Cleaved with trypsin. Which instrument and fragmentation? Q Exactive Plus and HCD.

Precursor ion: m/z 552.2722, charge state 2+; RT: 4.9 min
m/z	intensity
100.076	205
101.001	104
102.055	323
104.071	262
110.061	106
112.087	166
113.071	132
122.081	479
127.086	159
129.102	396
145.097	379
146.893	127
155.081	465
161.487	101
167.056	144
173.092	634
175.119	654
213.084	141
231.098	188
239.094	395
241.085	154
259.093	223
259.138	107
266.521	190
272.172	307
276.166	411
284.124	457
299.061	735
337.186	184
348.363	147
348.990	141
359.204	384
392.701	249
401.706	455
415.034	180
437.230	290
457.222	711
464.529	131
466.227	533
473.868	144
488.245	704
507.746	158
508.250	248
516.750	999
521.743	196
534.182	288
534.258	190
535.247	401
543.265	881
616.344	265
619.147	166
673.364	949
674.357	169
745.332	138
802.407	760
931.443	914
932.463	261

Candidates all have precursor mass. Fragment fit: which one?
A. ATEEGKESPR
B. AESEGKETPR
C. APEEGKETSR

Answer: A
Matched fragment ions of the b and y series: 14 for A, 3 for B and 2 for C.

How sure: very high, 99%
Identified fragments:
175.119 y1
272.172 y2
359.204 y3
488.245 y4
616.344 y5
673.364 y6
337.186 y6^2
802.407 y7
401.706 y7^2
931.443 y8
466.227 y8^2
516.750 y9^2
173.092 b2
745.332 b7
392.701 y7-18^2
457.222 y8-18^2
507.746 y9-18^2
155.081 b2-18
284.124 b3-18
145.097 a2
543.265 precursor-18^2
231.098 int(TE)
259.093 int(EE)
102.055 Imm-E
112.087 Imm-R-17